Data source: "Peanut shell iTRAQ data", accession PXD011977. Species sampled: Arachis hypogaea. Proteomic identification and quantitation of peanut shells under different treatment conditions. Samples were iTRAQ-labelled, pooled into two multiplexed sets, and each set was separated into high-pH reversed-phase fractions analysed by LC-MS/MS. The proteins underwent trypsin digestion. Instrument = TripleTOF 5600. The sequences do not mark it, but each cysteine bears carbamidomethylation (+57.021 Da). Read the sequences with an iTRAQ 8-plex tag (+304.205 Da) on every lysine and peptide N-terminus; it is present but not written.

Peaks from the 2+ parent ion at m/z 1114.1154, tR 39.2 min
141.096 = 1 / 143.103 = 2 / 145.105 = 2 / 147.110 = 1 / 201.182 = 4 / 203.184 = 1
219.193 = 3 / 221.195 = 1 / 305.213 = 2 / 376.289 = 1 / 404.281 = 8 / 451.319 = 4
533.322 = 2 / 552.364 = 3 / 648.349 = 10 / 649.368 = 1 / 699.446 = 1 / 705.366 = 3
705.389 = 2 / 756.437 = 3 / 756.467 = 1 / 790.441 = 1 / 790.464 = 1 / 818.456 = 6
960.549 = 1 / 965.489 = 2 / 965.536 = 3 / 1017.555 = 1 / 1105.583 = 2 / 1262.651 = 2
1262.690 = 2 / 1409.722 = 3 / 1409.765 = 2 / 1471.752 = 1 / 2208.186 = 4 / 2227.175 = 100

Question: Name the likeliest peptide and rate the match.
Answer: VEDGIFGTSGGFGFTK - very strong

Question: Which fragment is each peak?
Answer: 451.319 -> y1, 552.364 -> y2, 699.446 -> y3, 756.467 -> y4, 960.549 -> y6, 1017.555 -> y7, 1262.651 -> y10, 1409.722 -> y11, 404.281 -> b1, 533.322 -> b2, 648.349 -> b3, 705.366 -> b4, 818.456 -> b5, 965.536 -> b6, 1471.752 -> b12, 376.289 -> a1, 790.464 -> a5, 1105.583 -> parent-NH3 2+, 2227.175 -> parent, 305.213 -> whole tag